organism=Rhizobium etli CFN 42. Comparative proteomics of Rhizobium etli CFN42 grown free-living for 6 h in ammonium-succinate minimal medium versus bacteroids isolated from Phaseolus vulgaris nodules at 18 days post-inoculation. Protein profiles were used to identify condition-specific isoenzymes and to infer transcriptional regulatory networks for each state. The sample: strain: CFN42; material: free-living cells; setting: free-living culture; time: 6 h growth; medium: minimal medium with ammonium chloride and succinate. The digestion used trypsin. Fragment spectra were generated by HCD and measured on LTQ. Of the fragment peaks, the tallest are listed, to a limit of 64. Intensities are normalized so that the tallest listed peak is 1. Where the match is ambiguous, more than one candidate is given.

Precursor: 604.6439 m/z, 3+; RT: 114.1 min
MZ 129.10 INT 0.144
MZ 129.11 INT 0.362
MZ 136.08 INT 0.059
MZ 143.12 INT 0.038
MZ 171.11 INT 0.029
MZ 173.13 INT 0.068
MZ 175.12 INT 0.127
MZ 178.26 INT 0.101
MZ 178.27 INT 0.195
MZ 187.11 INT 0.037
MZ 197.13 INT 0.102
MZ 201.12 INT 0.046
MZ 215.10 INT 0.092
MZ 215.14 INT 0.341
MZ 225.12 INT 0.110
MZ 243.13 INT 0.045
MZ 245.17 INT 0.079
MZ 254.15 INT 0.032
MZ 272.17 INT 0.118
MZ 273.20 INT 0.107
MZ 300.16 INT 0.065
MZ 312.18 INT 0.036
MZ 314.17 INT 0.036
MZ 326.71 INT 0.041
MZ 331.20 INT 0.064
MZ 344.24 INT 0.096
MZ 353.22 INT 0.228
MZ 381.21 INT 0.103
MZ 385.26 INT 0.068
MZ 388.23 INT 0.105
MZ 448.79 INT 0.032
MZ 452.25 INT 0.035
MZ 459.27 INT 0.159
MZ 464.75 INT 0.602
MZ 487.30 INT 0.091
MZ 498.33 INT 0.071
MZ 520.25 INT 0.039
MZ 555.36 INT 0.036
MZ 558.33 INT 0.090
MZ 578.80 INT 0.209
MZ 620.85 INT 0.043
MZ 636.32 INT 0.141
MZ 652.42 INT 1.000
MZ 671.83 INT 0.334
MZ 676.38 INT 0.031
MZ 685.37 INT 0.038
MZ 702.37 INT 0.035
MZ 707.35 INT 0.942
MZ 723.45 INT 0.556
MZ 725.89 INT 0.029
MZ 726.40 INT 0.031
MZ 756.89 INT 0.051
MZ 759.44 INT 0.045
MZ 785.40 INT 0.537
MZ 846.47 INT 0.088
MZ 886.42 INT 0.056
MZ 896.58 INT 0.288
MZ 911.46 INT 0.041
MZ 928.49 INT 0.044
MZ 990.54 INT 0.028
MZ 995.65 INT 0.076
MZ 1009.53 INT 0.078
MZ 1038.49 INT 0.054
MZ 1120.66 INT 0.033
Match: ELGVAADIDPEREIER (near certain)
PTMs: none
Error: +2.1 ppm
Intensity explained: 42%
Bond coverage: 8 of 15
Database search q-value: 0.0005
Precursor neutral mass: 1810.910 Da
Residues whose order the peaks leave open: E1-L2, I8-D9, P10-E15
Annotated peaks:
* 143.12 = internal-LG-CO
* 171.11 = internal-LG
* 175.12 = y1
* 215.14 = a2
* 225.12 = b2-H2O
* 243.13 = b2
* 300.16 = b3
* 381.21 = b4-H2O
* 452.25 = b5-H2O
* 464.75 = y7(2+)
* 578.80 = y9(2+)
* 636.32 = y10(2+)
* 671.83 = y11(2+)
* 685.37 = y5-NH3
* 707.35 = y12(2+)
* 756.89 = y13(2+)
* 785.40 = y14(2+)
* 911.46 = y7-NH3
* 928.49 = y7